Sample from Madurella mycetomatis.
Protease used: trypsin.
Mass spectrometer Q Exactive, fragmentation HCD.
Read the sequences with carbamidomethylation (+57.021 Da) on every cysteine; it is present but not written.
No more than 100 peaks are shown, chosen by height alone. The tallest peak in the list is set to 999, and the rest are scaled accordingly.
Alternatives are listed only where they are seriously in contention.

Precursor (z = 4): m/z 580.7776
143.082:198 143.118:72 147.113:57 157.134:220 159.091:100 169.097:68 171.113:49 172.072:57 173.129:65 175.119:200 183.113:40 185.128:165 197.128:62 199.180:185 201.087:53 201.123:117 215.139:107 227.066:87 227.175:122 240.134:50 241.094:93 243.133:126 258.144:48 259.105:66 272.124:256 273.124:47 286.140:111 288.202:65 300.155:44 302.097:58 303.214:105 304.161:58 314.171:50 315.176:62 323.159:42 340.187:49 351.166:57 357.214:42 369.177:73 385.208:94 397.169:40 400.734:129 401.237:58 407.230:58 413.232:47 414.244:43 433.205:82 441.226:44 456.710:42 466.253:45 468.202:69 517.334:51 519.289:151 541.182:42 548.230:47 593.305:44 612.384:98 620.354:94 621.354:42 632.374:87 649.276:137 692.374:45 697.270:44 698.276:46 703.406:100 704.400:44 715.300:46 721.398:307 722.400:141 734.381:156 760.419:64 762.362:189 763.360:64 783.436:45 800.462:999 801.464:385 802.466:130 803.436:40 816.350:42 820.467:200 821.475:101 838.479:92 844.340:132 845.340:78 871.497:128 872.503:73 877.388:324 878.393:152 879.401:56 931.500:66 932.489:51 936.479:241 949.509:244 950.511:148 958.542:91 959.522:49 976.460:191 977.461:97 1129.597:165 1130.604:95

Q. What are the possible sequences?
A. FGVHCNELEDGIEVTGRPYK
How sure: 0.90
Competing matches: none

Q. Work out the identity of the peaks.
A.
147.11 → y1
304.16 → b3
407.23 → y3
413.23 → a4
441.23 → b4
466.25 → y8-18^2
620.35 → y5
621.35 → y5 M+1
698.28 → b6-17
715.30 → b6
721.40 → y6
722.40 → y6 M+1
803.44 → y7-17
816.35 → a7
820.47 → y7
821.48 → y7 M+1
844.34 → b7
845.34 → b7 M+1
931.50 → y8-18
932.49 → y8-17
949.51 → y8
950.51 → y8 M+1

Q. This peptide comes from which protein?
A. Pentafunctional AROM polypeptide (MMYC01_210504, A0A175VQK6), residues 761 to 780.

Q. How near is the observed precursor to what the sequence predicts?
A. -6.1 ppm, based on a calculated m/z of 580.7811.

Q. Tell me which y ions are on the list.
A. y1, y3, y5, y6, y7 and y8.